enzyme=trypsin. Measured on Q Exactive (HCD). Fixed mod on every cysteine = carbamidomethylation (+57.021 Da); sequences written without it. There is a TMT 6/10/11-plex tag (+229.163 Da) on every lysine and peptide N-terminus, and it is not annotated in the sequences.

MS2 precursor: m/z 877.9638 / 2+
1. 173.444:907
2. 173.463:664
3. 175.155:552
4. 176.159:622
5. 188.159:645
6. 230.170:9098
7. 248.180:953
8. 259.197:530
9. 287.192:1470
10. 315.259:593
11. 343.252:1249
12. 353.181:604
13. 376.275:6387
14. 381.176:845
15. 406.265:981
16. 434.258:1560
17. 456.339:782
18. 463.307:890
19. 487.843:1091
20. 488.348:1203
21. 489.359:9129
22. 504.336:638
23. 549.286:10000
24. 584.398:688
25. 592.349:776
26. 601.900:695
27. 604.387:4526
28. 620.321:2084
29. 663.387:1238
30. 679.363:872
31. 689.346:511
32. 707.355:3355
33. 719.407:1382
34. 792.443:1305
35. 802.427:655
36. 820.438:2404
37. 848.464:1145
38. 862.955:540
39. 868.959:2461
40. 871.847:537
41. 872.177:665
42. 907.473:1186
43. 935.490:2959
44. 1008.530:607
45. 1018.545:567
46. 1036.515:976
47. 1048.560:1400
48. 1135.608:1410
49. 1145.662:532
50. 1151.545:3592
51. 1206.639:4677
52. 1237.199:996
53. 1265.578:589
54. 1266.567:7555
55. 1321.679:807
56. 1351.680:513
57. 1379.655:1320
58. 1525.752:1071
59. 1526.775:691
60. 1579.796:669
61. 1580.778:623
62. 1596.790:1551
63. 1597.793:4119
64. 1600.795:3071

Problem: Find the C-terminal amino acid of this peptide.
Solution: Lysine, written K.

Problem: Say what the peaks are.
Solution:
376.28	y1 +K
489.36	y2 +I
604.39	y3 +D
719.41	y4 +D
848.46	y5 +E
935.49	y6 +S
1048.56	y7 +L
1135.61	y8 +S
1206.64	y9 +A
1321.68	y10 +D
287.19	b1 +G
434.26	b2 +F
549.29	b3 +D
620.32	b4 +A
707.36	b5 +S
820.44	b6 +L
907.47	b7 +S
1036.52	b8 +E
1151.55	b9 +D
1266.57	b10 +D
1379.66	b11 +I
689.35	b5-H2O
802.43	b6-H2O
259.20	a1
406.27	a2
679.36	a5
792.44	a6
868.96	precursor-H2O^2
230.17	tag ion

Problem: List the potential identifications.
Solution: GFDASLSEDDIK (confidence 0.99)

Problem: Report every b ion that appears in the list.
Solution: b1, b2, b3, b4, b5, b6, b7, b8, b9, b10 and b11.

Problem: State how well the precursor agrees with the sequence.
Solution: Calc. m/z 877.9643, error -0.5 ppm.

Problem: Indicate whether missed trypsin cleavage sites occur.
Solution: No missed cleavages.

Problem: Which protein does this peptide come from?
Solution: Nucleolin 1 (NUCL1, Q9FVQ1), residues 407 to 418; number of other genes with the same peptide: 4.